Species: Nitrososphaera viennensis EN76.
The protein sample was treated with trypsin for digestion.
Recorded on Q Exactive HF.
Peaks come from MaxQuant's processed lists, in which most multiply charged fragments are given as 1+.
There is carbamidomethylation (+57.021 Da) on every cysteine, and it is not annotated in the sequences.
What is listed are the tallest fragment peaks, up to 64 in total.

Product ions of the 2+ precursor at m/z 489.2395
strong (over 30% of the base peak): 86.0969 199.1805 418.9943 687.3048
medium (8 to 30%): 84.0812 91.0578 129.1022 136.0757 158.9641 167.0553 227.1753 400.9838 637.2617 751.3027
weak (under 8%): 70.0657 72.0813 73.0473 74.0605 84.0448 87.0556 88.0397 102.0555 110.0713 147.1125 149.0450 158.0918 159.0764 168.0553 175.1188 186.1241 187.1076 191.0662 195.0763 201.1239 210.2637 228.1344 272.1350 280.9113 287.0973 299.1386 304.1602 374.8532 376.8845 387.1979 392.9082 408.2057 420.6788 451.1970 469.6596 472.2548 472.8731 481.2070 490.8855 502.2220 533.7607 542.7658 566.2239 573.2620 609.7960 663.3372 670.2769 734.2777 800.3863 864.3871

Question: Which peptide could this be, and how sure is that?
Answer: ILNADM(ox)ER [99%]

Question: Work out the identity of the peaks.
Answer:
- y1+, 175.1188
- y2+, 304.1602
- y3+, 451.1970
- y4+, 566.2239
- y5+, 637.2617
- y6+, 751.3027
- y7+, 864.3871
- b2+, 227.1753
- y1-NH3+, 158.0918
- y3-CH4SO+, 387.1979
- y4-CH4SO+, 502.2220
- y5-CH4SO+, 573.2620
- y6-CH4SO+, 687.3048
- y6-NH3+, 734.2777
- y7-CH4SO+, 800.3863
- a2+, 199.1805
- immonium E-H2O, 84.0448
- immonium L/I, 86.0969
- immonium N, 87.0556
- immonium D, 88.0397
- immonium E, 102.0555

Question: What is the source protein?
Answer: Copper resistance protein CopD (NVIE_013130, A0A060HJ45), residues 113 to 120.

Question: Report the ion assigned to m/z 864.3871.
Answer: You are looking at y7+ at m/z 864.3871, which corresponds to the last 7 residues (LNADMER), charge 1+.

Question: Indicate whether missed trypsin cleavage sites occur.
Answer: Zero.